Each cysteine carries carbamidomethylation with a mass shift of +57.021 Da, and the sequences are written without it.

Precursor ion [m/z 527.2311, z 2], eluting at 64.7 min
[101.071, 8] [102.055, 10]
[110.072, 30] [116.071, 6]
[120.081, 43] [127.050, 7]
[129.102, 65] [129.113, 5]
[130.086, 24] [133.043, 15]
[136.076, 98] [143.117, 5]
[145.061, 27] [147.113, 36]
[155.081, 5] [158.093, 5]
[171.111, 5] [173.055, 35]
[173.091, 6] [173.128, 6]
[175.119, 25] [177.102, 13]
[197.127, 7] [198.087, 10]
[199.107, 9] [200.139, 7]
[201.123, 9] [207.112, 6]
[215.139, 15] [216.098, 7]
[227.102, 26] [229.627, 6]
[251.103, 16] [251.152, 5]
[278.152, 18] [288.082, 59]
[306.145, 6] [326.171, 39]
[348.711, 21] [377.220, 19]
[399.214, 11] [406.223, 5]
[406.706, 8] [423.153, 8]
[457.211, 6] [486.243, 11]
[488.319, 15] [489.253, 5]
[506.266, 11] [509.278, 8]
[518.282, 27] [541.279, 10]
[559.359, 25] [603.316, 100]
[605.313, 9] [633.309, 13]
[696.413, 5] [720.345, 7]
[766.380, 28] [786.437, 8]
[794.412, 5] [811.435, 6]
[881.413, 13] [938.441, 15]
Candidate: N[Deamidated]GDYPEVMK
Reliability: secure
Modified residues: deamidation on N1
Elemental formula: C45H68N10O17S
Precursor error: -0.8 ppm
Matched intensity: 55%
Bonds covered: 7 of 8
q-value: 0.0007
Measured neutral mass: 1052.448 Da
Ions assigned:
[101.071, 8][unknown] [102.055, 10][imm. E]
[110.072, 30][unknown] [116.071, 6][unknown]
[120.081, 43][unknown] [127.050, 7][unknown]
[129.102, 65][y1-18] [129.113, 5][unknown]
[130.086, 24][y1-17] [133.043, 15][unknown]
[136.076, 98][imm. Y] [143.117, 5][unknown]
[145.061, 27][a2] [147.113, 36][y1]
[155.081, 5][unknown] [158.093, 5][unknown]
[171.111, 5][unknown] [173.055, 35][b2]
[173.091, 6][unknown] [173.128, 6][unknown]
[175.119, 25][unknown] [177.102, 13][unknown]
[197.127, 7][unknown] [198.087, 10][unknown]
[199.107, 9][int(PE-28)] [200.139, 7][unknown]
[201.123, 9][unknown] [207.112, 6][unknown]
[215.139, 15][unknown] [216.098, 7][unknown]
[227.102, 26][int(PE)] [229.627, 6][unknown]
[251.103, 16][unknown] [251.152, 5][unknown]
[278.152, 18][y2] [288.082, 59][b3]
[306.145, 6][unknown] [326.171, 39][int(PEV)]
[348.711, 21][unknown] [377.220, 19][y3]
[399.214, 11][unknown] [406.223, 5][unknown]
[406.706, 8][unknown] [423.153, 8][unknown]
[457.211, 6][int(PEVM)] [486.243, 11][unknown]
[488.319, 15][unknown] [489.253, 5][unknown]
[506.266, 11][y4] [509.278, 8][unknown]
[518.282, 27][unknown] [541.279, 10][unknown]
[559.359, 25][unknown] [603.316, 100][y5]
[605.313, 9][unknown] [633.309, 13][unknown]
[696.413, 5][unknown] [720.345, 7][unknown]
[766.380, 28][y6] [786.437, 8][unknown]
[794.412, 5][unknown] [811.435, 6][unknown]
[881.413, 13][y7] [938.441, 15][unknown]

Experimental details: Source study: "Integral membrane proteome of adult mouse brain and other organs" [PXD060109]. Source species: Mus musculus. The sample: genotype: wild type; material: intestine; extract: integral membrane fraction (carbonate-extracted); time: adult. Digestion of the proteins employed trypsin.